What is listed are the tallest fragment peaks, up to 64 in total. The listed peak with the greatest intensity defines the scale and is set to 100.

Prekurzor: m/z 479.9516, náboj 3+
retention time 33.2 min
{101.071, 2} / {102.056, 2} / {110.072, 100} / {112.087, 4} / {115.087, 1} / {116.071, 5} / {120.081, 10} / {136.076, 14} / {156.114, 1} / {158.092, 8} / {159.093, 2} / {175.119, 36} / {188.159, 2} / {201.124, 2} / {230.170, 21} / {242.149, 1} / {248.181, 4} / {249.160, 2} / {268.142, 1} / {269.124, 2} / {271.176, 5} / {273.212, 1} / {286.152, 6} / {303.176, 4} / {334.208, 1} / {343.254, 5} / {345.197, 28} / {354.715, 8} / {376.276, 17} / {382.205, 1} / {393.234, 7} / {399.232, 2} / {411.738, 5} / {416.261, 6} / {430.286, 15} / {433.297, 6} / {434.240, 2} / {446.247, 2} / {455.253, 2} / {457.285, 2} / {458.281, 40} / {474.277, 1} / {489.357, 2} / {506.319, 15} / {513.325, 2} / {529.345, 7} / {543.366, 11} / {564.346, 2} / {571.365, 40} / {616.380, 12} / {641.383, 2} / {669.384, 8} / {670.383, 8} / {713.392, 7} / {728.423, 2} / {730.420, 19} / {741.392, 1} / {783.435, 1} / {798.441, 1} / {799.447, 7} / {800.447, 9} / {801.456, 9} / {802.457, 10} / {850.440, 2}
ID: [+229.1629]-DLLHNSLLQR - 99%
Chemical formula: C60[13C]4H109N18[15N]O18; Protein's organism: Homo sapiens; Neutral mass: 1436.833 Da
Peak identities: imm(H) (110.07), b2 (458.28), b3 (571.37), y1 (175.12), b1 (345.20), tag ion (230.17), y6 (730.42), a2 (430.29), y5 (616.38), a3 (543.37), y1-17 (158.09), b4^2 (354.72), y6-17 (713.39), y4 (529.35), y2-17 (286.15), y3 (416.26), b5^2 (411.74), y2 (303.18), imm(R-17) (112.09), int(SL) (201.12), y3-17 (399.23), y7^2 (434.24), b6^2 (455.25), imm(Q) (101.07), b6-18^2 (446.25), prec-17^3 (474.28), int(LQ) (242.15)

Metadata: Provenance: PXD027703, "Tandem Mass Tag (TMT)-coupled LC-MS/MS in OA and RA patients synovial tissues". The specimen is from Homo sapiens. Sample details: run type: fraction series; material: synovial tissue; mixed groups: rheumatoid arthritis pools and osteoarthritis pools; extract: high pH reversed-phase peptide fraction. The enzyme used for digestion was trypsin. Precursors were fragmented using HCD; instrument: Q Exactive.